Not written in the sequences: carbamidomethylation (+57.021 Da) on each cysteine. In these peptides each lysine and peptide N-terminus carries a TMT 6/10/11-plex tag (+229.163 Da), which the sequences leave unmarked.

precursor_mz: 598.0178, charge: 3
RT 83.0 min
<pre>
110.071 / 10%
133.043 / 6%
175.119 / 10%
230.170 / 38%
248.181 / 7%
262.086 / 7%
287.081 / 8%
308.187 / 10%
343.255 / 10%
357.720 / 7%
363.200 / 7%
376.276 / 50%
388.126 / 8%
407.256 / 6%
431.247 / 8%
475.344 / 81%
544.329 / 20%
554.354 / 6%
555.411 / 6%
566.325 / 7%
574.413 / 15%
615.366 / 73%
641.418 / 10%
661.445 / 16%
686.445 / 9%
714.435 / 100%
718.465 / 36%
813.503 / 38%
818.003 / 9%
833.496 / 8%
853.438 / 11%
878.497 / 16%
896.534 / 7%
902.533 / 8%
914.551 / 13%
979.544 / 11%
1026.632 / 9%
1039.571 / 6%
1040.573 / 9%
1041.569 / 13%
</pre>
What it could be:
- SNLAVVTCGSVVK (99%)
Mods: only the fixed ones
Elemental formula: C72[13C]8H140N18[15N]2O23S
Monoisotopic mass: 1791.0330 Da
Bonds covered: 11 of 12
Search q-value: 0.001
Protein's organism: Felis catus
Precursor neutral mass: 1791.032 Da
Cleavage: one end was not made by the enzyme
Order not fixed by the main ion series: S1-N2
Interpreted peaks:
- 376.276: y1
- 475.344: y2
- 574.413: y3
- 661.445: y4
- 718.465: y5
- 878.497: y6
- 979.544: y7
- 431.247: b2
- 544.329: b3
- 615.366: b4
- 714.435: b5
- 813.503: b6
- 914.551: b7
- 896.534: b7-H2O
- 686.445: a5
- 262.086: internal-TC
- 133.043: immonium C(cam)
- 230.170: cleaved tag

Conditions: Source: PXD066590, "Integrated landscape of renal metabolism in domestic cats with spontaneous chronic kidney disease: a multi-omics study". Organism(s): Felis catus. The sample: material: kidney medulla. Proteins were proteolysed with trypsin. Mass spectrometer used: Orbitrap Fusion Lumos.